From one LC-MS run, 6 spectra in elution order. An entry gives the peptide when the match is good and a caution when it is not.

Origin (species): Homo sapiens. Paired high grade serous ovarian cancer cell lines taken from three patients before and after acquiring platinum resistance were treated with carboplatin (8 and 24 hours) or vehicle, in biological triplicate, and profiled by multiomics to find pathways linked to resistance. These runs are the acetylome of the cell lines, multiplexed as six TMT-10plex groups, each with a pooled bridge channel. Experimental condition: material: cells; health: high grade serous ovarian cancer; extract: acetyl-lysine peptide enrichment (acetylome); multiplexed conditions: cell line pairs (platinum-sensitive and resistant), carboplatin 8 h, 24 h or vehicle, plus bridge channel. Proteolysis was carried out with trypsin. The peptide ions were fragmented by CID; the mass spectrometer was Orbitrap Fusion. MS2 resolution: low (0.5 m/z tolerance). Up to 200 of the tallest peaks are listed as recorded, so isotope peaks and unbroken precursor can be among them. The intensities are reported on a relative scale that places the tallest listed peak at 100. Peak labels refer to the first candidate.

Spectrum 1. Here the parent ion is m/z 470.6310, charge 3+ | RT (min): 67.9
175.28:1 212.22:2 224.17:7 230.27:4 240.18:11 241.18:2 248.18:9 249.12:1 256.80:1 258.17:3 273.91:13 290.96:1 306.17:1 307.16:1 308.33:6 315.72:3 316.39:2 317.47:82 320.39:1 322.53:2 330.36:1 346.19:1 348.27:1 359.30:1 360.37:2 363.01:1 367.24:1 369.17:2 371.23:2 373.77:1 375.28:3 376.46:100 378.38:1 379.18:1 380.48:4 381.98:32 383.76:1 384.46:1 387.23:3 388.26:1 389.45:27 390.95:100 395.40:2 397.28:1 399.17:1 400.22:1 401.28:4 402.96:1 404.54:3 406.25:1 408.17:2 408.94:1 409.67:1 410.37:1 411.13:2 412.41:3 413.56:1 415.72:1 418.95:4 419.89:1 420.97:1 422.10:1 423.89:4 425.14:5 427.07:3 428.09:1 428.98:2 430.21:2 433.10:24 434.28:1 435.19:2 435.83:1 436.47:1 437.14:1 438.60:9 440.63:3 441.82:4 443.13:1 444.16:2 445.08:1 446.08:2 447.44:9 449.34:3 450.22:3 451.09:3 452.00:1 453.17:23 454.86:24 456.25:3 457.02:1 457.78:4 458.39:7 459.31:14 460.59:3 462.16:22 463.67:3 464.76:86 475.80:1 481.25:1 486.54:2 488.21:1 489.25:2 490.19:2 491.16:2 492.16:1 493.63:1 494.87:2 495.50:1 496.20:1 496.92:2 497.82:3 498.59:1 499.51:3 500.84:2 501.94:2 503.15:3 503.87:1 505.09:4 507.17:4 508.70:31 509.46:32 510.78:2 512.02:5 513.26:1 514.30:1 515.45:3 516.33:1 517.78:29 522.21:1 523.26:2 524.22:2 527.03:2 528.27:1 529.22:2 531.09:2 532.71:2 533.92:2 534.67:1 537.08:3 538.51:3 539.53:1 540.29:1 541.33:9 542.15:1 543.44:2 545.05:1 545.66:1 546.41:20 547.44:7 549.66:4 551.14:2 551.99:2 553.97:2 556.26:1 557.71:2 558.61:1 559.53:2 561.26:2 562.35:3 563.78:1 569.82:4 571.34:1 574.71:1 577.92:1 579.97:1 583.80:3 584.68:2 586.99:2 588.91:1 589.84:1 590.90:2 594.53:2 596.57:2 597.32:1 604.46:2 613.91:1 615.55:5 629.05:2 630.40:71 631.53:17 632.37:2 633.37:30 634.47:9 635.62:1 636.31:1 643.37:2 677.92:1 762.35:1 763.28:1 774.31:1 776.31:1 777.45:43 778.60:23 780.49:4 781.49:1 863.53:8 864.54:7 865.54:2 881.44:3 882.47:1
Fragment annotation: y1 +K[+229.1629] (376.46), y2 +K[+42.0106] (546.41), y2++ (273.91), y3 +S (633.37), y3++ (317.47), y4 +F (780.49), y4++ (390.95), y5++ +L (447.44), b4 (630.40), b5 +F (777.45), b5++ (389.45), b6++ +S (433.10), b7++ +K[+42.0106] (517.78), p-H2O+++ (464.76), y2 13C (547.44), b4 13C (631.53), y3 13C (634.47), b5 13C (778.60), y4 13C (781.49)
Ranked matches:
1) [+229.1629]-TSVLFSK[+42.0106]K[+229.1629], 90%
Elemental formula: C60[13C]8H114N12[15N]2O17; Explained intensity: 55%; From protein: Peregrin (BRPF1, P55201); Residues whose order the peaks leave open: T1-V3

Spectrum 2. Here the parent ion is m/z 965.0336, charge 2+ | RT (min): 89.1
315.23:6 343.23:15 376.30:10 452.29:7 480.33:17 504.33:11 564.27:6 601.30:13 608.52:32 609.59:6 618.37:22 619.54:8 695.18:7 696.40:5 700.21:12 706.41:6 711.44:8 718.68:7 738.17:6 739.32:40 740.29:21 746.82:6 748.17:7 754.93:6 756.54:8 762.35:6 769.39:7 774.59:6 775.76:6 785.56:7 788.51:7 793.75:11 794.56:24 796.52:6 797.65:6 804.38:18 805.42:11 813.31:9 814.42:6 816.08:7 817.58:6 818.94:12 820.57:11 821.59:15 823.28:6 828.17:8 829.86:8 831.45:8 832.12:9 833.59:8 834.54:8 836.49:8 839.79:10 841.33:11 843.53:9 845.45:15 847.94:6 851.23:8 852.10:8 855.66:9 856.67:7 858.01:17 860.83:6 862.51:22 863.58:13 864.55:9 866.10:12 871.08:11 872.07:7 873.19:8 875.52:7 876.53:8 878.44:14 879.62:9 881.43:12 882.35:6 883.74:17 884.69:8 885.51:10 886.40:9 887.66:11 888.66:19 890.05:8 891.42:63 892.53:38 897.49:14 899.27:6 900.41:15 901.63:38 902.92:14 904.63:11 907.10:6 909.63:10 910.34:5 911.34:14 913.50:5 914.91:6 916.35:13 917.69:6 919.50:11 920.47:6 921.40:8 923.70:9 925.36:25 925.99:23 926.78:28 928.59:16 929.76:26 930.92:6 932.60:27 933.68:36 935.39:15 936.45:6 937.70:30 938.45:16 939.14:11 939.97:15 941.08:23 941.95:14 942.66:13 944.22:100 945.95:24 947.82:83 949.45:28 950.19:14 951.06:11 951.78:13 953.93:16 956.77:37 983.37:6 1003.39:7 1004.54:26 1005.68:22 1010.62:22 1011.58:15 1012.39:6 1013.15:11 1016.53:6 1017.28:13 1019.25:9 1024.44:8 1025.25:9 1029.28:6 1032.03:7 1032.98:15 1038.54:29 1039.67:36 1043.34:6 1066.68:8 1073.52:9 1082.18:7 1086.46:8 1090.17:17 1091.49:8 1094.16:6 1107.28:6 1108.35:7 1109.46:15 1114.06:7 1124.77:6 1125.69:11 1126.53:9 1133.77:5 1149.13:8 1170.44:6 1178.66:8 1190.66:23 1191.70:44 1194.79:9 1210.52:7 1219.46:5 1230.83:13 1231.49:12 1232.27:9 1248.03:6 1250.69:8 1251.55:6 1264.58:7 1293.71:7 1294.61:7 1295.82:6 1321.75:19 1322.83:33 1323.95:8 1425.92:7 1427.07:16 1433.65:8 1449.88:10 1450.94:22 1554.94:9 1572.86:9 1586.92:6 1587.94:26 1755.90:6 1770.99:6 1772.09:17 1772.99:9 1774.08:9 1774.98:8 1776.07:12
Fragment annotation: y1 +K[+229.1629] (376.30), y2 +Q (504.33), y3 +N (618.37), y4 +W (804.38), y5 +S (891.42), y6 +L (1004.54), y7 +W (1190.66), y8 +M (1321.75), b1 +[+229.1629]-L (343.23), b2 +H (480.33), b3 +Q (608.52), b4 +M (739.32), b5 +W (925.36), b6 +L (1038.54), y3-NH3 (601.30), b8-H2O (1293.71), a1 (315.23), a2 (452.29), a4 (711.44), b3 13C (609.59), y3 13C (619.54), b4 13C (740.29), y4 13C (805.42), y5 13C (892.53)
Ranked matches:
1) [+229.1629]-LHQMWLSWNQK[+229.1629], 99%
Elemental formula: C84[13C]8H139N21[15N]2O20S; Explained intensity: 18%; From protein: Perilipin-3 (PLIN3, O60664); Residues whose order the peaks leave open: none

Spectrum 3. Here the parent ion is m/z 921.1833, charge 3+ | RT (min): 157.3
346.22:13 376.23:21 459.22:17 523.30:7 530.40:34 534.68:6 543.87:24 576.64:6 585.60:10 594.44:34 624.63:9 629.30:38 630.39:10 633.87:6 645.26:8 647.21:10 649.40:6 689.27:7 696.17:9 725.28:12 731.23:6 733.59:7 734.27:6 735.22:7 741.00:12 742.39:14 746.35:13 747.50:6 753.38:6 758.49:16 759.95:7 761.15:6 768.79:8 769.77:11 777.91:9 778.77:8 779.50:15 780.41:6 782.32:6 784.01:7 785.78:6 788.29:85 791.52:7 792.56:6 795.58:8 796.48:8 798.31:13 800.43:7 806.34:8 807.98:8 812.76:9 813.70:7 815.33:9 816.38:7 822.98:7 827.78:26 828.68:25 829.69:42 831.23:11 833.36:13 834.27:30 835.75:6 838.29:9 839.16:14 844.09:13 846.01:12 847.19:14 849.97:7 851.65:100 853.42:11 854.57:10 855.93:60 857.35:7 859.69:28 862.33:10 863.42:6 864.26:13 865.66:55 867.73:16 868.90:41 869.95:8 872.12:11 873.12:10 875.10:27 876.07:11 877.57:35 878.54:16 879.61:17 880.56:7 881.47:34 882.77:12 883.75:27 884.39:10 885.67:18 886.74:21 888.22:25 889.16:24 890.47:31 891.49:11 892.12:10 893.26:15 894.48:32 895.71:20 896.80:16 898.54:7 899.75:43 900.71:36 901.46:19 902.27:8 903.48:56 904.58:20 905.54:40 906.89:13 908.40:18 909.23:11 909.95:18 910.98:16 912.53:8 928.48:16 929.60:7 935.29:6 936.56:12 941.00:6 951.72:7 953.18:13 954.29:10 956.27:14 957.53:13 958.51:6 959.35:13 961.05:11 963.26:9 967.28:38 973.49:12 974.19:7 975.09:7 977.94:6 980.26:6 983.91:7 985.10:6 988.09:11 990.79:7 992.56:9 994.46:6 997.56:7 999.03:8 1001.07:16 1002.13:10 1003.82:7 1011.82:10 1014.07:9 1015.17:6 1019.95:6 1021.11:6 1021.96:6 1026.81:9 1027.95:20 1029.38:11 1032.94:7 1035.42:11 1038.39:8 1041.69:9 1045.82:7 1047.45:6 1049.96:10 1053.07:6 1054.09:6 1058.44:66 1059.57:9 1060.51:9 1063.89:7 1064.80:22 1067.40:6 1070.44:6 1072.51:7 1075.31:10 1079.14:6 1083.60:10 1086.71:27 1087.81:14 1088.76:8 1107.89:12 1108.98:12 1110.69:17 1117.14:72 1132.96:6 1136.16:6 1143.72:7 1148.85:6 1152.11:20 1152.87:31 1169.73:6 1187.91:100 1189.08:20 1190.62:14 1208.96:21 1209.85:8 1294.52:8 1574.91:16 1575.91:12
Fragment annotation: y3 +NGR (346.22), y4 +L (459.22), y5 +A (530.40), y6 +V (629.30), y8 +SI (829.69), y10 +VV (1027.95), y15 (1574.91), y15++ (788.29), b5 (758.49), b6 +T (859.69), b8 +NL (1086.71), b9 +T (1187.91), b16++ (967.28), b21++ (1208.96), b23++ +NG (1294.52), b18-H2O++ (1058.44), y6 13C (630.39), b8 13C (1087.81), b9 13C (1189.08), y15 13C (1575.91)
Ranked matches:
1) [+229.1629]-NSITLTNLTPGTEYVVSIVALNGR, 99%
Elemental formula: C119[13C]4H206N31[15N]O39; Explained intensity: 20%; From protein: Fibronectin (FN1, P02751); Residues whose order the peaks leave open: N1-L5, N7-L8, P10-Y14, S17-I18, N22-G23

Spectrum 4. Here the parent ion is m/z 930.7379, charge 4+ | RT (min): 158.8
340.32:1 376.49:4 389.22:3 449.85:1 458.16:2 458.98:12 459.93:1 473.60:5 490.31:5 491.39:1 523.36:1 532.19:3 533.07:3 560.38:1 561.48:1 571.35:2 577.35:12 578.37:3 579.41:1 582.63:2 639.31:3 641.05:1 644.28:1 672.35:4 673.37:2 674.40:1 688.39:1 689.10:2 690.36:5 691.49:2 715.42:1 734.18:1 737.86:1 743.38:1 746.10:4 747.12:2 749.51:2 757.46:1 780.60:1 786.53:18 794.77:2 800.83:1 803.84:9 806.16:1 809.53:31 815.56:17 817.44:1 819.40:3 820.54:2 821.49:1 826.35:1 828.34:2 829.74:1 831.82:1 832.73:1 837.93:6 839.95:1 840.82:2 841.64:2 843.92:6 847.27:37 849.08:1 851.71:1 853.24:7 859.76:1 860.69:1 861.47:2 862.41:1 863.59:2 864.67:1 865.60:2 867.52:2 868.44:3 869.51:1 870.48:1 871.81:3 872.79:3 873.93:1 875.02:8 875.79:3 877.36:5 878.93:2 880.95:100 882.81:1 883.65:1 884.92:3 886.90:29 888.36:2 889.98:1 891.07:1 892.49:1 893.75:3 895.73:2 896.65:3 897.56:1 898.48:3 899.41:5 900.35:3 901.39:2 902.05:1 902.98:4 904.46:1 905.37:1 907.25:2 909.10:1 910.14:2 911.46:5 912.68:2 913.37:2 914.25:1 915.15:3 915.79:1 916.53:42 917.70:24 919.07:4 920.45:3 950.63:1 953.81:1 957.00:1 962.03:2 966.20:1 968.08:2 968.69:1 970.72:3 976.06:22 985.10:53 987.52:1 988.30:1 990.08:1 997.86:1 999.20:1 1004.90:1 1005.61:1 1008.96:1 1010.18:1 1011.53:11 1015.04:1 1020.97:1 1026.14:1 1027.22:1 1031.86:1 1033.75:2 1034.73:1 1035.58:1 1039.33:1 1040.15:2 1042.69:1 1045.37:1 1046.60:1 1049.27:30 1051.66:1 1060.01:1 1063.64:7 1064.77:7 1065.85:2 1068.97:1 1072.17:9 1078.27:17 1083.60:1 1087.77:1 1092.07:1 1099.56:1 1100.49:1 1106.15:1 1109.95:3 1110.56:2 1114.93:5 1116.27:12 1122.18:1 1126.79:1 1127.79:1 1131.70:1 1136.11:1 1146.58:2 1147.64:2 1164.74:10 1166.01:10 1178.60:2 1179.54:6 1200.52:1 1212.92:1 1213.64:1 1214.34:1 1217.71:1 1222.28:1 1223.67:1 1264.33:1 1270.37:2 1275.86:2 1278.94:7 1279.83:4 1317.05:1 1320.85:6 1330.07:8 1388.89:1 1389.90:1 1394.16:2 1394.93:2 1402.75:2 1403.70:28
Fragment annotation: y2 +NK[+229.1629] (490.31), y3 +S (577.35), y4 +L (690.36), y5 +E (819.40), y6 +P (916.53), y6++ (458.98), y7 +F (1063.64), y8 +T (1164.74), b11++ (803.84), b17++ (1178.60), b17+++ (786.53), b20+++ +SIT (886.90), y2 13C (491.39), y3 13C (578.37), y4 13C (691.49), y6 13C (917.70)
Ranked matches:
1) [+229.1629]-FNVLHWHIVDDQSFPYQSITFPELSNK[+229.1629], 99%
Elemental formula: C169[13C]8H257N39[15N]2O47; Explained intensity: 21%; From protein: Beta-hexosaminidase subunit beta (HEXB, P07686); Residues whose order the peaks leave open: F1-D11, Q12-Q17, S18-I19, N26-K27

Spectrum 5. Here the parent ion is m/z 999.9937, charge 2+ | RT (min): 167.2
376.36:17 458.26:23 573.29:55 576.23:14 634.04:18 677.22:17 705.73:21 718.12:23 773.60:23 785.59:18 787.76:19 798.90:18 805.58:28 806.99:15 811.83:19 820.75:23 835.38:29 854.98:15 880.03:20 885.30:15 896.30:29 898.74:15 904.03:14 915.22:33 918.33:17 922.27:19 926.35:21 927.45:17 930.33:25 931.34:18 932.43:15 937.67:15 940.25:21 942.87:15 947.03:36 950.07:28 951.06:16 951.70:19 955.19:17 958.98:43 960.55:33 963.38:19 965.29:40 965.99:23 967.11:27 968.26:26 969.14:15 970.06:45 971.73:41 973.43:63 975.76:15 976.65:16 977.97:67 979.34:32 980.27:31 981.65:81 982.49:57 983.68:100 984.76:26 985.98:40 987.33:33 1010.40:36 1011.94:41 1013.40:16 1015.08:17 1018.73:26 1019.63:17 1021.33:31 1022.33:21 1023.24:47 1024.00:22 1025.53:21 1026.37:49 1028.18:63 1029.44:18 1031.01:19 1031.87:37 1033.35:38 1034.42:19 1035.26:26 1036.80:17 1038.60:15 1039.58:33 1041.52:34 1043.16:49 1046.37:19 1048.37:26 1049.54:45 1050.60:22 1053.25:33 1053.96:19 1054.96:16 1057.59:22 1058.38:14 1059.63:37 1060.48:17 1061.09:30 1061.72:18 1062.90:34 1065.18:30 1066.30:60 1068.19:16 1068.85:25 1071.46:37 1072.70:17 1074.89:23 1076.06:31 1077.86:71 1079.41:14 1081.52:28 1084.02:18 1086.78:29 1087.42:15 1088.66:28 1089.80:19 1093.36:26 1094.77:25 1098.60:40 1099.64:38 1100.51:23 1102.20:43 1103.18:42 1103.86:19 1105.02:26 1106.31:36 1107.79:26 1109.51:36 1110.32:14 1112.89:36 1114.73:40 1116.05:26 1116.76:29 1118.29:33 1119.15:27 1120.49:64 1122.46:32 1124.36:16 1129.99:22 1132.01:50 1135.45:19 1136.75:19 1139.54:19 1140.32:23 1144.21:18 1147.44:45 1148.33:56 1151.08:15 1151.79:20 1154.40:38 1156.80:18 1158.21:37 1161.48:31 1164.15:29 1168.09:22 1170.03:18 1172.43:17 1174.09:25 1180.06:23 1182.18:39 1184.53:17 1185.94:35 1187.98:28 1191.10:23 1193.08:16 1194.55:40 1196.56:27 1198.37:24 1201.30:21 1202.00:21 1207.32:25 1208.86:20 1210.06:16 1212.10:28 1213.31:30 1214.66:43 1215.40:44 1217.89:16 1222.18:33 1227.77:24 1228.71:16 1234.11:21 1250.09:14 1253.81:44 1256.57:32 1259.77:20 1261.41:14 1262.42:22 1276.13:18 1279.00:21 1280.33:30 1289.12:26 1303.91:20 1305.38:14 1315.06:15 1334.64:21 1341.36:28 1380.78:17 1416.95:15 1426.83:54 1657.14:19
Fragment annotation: no assignments
Ranked matches: no reliable match

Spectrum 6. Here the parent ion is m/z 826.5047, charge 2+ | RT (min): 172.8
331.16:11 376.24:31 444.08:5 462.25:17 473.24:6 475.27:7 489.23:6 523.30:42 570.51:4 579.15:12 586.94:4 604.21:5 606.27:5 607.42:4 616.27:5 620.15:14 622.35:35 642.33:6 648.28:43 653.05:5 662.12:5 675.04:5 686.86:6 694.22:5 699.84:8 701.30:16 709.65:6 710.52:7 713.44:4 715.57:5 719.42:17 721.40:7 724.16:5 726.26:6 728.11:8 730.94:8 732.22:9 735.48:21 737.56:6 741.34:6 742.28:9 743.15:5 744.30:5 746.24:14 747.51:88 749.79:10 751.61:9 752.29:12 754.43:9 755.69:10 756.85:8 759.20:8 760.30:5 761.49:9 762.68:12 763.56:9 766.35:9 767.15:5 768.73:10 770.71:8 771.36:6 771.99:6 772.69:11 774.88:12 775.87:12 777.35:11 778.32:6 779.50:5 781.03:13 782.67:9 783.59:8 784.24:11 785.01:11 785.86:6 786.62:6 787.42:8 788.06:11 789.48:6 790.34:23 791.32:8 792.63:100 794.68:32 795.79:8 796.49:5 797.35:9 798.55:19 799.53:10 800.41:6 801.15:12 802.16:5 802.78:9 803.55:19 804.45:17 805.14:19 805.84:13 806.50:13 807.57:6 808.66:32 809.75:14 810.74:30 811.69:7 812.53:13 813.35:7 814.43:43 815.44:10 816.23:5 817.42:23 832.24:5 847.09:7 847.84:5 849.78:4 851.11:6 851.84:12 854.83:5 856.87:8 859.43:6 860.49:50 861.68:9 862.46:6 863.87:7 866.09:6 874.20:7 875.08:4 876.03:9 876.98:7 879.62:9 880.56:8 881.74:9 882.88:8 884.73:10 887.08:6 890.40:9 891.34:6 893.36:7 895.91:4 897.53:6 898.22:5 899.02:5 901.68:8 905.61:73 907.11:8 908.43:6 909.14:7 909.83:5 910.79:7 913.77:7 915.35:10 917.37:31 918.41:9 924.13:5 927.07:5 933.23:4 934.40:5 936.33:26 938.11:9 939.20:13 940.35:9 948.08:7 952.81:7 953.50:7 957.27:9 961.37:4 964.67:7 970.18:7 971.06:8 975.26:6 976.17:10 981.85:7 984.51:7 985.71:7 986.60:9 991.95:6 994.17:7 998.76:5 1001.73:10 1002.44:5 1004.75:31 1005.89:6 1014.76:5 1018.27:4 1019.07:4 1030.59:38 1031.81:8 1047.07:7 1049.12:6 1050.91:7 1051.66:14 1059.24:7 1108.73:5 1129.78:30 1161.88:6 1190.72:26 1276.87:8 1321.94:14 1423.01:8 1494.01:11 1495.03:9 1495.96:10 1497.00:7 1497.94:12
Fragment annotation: y1 +K[+229.1629] (376.24), y2 +F (523.30), y3 +V (622.35), y4 +L (735.48), y5 +G (792.63), y6 +I (905.61), y7 +V (1004.75), y8 +W (1190.72), b1 +[+229.1629]-T (331.16), b2 +M (462.25), b3 +W (648.28), b4 +V (747.51), b5 +I (860.49), b6 +G (917.37), b7 +L (1030.59), b8 +V (1129.78), b9 +F (1276.87), a4 (719.42), p-H2O++ (817.42), b5 13C (861.68), b6 13C (918.41), y7 13C (1005.89)
Ranked matches:
1) [+229.1629]-TMWVIGLVFK[+229.1629], 99%
Elemental formula: C75[13C]8H132N14[15N]2O16S; Explained intensity: 33%; From protein: Poly(A) polymerase alpha (PAPOLA, P51003); Residues whose order the peaks leave open: none